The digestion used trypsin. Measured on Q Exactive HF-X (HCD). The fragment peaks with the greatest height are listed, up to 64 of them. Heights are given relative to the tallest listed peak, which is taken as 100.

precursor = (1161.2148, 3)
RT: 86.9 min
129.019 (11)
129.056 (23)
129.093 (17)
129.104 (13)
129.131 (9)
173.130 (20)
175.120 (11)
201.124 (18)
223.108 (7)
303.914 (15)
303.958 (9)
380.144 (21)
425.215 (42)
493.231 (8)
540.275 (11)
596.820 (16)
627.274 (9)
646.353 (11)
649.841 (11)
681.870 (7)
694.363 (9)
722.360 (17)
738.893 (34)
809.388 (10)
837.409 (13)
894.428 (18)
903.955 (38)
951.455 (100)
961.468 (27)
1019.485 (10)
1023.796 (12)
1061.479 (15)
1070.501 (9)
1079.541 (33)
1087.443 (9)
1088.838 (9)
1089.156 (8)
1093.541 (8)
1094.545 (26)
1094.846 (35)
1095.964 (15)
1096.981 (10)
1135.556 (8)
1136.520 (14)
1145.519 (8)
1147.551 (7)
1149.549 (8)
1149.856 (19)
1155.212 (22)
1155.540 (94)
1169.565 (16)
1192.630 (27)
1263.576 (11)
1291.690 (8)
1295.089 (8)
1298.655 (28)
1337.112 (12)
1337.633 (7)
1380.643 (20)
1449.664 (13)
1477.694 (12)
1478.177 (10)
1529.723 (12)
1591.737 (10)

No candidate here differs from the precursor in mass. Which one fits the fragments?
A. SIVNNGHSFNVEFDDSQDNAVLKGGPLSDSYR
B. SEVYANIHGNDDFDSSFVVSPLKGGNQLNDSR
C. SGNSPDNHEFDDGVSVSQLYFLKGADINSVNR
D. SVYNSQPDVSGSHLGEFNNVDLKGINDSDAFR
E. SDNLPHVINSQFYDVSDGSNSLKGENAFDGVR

Choice A, SIVNNGHSFNVEFDDSQDNAVLKGGPLSDSYR.

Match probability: 0.99
Annotated peaks:
y9 951.455
parent-NH3+++ 1155.540
y3 425.215
y17++ 903.955
y14++ 738.893
y10 1079.541
y11 1192.630
y18++ 961.468
parent-H2O+++ 1155.212
a2 173.130
y25++ 1380.643
y8 894.428
b2 201.124
b7 722.360
y11++ 596.820
b11 1169.565
y29+++ 1061.479
b20++ 1095.964
y7 837.409
y27++ 1477.694
y24++ 1337.112
y10++ 540.275
y12++ 646.353
y23++ 1263.576
y1 175.120
b8 809.388
y29++ 1591.737
a7 694.363
b20-NH3++ 1087.443
b10 1070.501
y5 627.274
y12 1291.690
b21++ 1145.519
y13++ 681.870